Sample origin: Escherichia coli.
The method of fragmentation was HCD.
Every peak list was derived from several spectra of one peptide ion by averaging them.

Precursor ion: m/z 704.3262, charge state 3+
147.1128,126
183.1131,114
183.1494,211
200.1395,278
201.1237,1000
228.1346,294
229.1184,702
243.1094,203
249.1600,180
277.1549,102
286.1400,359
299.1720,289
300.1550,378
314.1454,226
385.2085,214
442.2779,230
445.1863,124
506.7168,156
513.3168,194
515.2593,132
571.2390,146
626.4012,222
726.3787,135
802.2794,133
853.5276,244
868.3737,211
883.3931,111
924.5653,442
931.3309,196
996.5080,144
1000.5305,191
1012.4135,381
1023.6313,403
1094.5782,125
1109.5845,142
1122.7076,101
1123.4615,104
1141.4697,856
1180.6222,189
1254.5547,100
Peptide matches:
#1 DLALNQAMIPLGSC(+305.07)TMK | 90%
Modifications: glutathionylation on C14; Calculated mass: 2109.9567 Da; Explained intensity: 43%; Bonds covered: 7 of 16; Order not shown by the fragments: D1-L2, L4-A7, P10-L11, G12-M16
Explained peaks: 147.1128 [y1], 201.1237 [a2], 229.1184 [b2], 299.1720 [int. ALN], 300.1550 [b3], 314.1454 [int. NQA], 445.1863 [int. NQAM], 571.2390 [y8^2], 726.3787 [b7], 931.3309 [y6], 1123.4615 [y8-18], 1141.4697 [y8], 1254.5547 [y9]